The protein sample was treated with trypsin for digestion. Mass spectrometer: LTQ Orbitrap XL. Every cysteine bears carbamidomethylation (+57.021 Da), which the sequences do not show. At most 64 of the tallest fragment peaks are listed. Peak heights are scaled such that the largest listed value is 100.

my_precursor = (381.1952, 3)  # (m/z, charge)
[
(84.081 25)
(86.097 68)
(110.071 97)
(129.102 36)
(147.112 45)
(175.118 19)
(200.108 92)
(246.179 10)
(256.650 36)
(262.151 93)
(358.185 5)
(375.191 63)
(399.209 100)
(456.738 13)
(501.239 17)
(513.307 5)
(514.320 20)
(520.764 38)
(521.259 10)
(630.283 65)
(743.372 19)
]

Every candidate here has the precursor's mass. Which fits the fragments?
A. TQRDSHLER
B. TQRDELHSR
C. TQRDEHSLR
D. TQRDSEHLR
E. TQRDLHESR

B, which is TQRDELHSR. Matches among the b and y ions: 4 for A, 10 for B, 6 for C, 4 for D and 5 for E.

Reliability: 99%
Fragment matches: 86.097 = imm L/I | 110.071 = imm H | 175.118 = y_1 | 200.108 = y_3 2+ | 256.650 = y_4 2+ | 262.151 = y_2 | 375.191 = prec-H2O 3+ | 399.209 = y_3 | 456.738 = y_7 2+ | 501.239 = b_4 | 520.764 = y_8 2+ | 630.283 = b_5 | 743.372 = b_6